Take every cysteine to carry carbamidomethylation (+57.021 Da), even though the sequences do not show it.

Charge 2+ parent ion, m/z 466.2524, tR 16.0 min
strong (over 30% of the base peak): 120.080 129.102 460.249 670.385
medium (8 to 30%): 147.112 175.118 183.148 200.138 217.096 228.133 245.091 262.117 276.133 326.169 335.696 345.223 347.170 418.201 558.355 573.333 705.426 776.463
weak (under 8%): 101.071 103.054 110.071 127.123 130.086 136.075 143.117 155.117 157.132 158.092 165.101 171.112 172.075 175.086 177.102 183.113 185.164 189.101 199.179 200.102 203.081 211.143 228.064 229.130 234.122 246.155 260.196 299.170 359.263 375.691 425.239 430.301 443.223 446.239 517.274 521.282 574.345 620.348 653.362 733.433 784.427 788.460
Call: FNPIDVAR
Reliability: almost certain, 99%
Mods: none | Formula: C42H66N12O12 | Calculated monoisotopic mass: 930.4923 Da | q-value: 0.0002 | Residues the ladder does not order: none
Peak labels:
120.080,F immonium
670.385,y6
460.249,y4
183.148,int(PI-CO)
345.223,y3
175.118,y1
573.333,y5
335.696,y6(2+)
245.091,b2-NH3
262.117,b2
326.169,int(PID)
211.143,int(PI)
246.155,y2
234.122,a2
229.130,y2-NH3
171.112,int(VA)
143.117,int(VA-CO)
158.092,y1-NH3
653.362,y6-NH3
425.239,int(PIDV)
443.223,y4-NH3
784.427,y7

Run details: enzyme=trypsin. Instrument and fragmentation method: Q Exactive HF, HCD.